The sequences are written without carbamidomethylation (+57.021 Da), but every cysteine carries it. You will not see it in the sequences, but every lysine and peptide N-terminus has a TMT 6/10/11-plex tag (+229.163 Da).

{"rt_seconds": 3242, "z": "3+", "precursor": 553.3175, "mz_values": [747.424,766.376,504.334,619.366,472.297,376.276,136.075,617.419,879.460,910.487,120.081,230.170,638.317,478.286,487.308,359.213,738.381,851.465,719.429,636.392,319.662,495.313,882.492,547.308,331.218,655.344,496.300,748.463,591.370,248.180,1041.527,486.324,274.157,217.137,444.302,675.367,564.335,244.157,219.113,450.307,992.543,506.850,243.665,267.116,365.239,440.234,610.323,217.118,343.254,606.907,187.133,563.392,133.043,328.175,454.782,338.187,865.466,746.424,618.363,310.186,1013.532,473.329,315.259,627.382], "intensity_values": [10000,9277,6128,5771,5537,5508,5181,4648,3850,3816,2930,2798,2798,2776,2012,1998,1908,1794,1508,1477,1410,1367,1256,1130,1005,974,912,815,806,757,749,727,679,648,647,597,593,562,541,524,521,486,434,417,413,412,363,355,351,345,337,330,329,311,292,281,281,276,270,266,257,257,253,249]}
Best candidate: ELFQYMLQK
Conf.: very high, 99%
Formula: C72[13C]8H126N14[15N]2O19S
Mass error: -0.5 ppm
Intensity explained: 61%
Bonds covered: 8 of 8
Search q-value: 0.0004
Protein: Alpha-tubulin N-acetyltransferase 1 (Atat1, Q6MG11)
Position in protein: 138-146
Taxon: Rattus norvegicus
Stretches of unproven order: none
Labelled peaks:
mz,ion
120.081,imm F
136.075,imm Y
230.170,intact tag
244.157,y2-NH3++
331.218,a1
359.213,b1
376.276,y1
444.302,a2
472.297,b2
486.324,y2-H2O
487.308,y2-NH3
504.334,y2
591.370,a3
617.419,y3
619.366,b3
719.429,a4
747.424,b4
748.463,y4
882.492,a5
910.487,b5
1013.532,a6
1041.527,b6

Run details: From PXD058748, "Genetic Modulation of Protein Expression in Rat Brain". Sample organism: Rattus norvegicus. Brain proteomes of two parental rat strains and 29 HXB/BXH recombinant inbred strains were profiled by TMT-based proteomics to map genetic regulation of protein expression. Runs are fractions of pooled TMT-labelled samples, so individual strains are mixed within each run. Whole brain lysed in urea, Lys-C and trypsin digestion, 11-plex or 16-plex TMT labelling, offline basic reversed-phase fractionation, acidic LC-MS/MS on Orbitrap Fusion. Sample conditions: material: whole brain. enzyme=trypsin. The instrument was Orbitrap Fusion, and the fragmentation method was HCD.